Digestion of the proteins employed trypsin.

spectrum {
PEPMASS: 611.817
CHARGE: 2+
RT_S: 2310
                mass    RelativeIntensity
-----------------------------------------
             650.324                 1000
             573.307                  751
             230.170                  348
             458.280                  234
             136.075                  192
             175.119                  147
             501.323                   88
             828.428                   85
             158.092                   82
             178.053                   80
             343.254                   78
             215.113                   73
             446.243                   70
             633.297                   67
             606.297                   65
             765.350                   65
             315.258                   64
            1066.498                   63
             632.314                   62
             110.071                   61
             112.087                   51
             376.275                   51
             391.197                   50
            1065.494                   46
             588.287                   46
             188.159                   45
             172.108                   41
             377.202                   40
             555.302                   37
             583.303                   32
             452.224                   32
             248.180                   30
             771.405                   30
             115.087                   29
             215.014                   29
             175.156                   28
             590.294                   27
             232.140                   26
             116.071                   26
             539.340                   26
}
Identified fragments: 112.087 Imm-R-NH3 | 136.075 Imm-Y | 158.092 y1-NH3 | 175.119 y1 | 215.113 y2-NH3 | 230.170 tag ion | 232.140 y2 | 315.258 a1 | 343.254 b1 | 452.224 y4 | 458.280 b2 | 573.307 b3 | 632.314 y6-H2O | 633.297 y6-NH3 | 650.324 y6 | 765.350 y7 | 771.405 b5 | 828.428 b6
Top candidate: (tmt)-LDDPTGYGR
ID confidence: 0.99
Elemental formula: C50[13C]4H84N13[15N]O18 | Matched intensity: 77% | Observed mass: 1221.619 Da